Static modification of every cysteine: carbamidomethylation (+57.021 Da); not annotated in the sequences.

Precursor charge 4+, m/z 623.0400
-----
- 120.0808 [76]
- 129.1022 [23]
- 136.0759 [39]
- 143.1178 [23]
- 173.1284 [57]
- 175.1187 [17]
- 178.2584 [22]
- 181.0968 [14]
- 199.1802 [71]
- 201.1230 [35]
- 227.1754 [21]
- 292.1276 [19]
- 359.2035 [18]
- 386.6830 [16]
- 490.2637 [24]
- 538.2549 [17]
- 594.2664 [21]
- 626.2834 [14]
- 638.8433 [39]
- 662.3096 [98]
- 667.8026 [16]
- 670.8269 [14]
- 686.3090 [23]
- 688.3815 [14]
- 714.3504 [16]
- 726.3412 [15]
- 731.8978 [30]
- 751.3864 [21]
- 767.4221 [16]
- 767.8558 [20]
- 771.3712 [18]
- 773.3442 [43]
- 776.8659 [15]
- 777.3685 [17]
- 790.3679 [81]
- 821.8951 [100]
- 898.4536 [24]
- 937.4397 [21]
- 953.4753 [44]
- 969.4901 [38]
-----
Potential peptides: {"SLFPGHPHSAYEQTFQGDESVR": "strong, 90%"}
Monoisotopic mass: 2488.1408 Da | Share of listed intensity explained: 46% | Protein: Prolow-density lipoprotein receptor-related protein 1 (Lrp1, Q91ZX7) | Organism: Mus musculus
Peak assignments:
-----
- 120.0808 [76] imm F
- 129.1022 [23] n/a
- 136.0759 [39] imm Y
- 143.1178 [23] n/a
- 173.1284 [57] a2
- 175.1187 [17] y1
- 178.2584 [22] n/a
- 181.0968 [14] n/a
- 199.1802 [71] n/a
- 201.1230 [35] b2
- 227.1754 [21] n/a
- 292.1276 [19] n/a
- 359.2035 [18] n/a
- 386.6830 [16] y7-H2O(2+)
- 490.2637 [24] y4
- 538.2549 [17] n/a
- 594.2664 [21] n/a
- 626.2834 [14] n/a
- 638.8433 [39] n/a
- 662.3096 [98] y6
- 667.8026 [16] n/a
- 670.8269 [14] n/a
- 686.3090 [23] n/a
- 688.3815 [14] n/a
- 714.3504 [16] n/a
- 726.3412 [15] b13(2+)
- 731.8978 [30] n/a
- 751.3864 [21] n/a
- 767.4221 [16] n/a
- 767.8558 [20] b14-H2O(2+)
- 771.3712 [18] n/a
- 773.3442 [43] y7-NH3
- 776.8659 [15] b14(2+)
- 777.3685 [17] b14(2+)+i
- 790.3679 [81] y7
- 821.8951 [100] n/a
- 898.4536 [24] n/a
- 937.4397 [21] y8
- 953.4753 [44] n/a
- 969.4901 [38] n/a
-----

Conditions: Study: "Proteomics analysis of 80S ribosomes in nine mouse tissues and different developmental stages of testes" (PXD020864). The sample is from Mus musculus. The protein sample was treated with trypsin for digestion. Acquisition details: instrument Orbitrap Fusion Lumos, fragmentation HCD.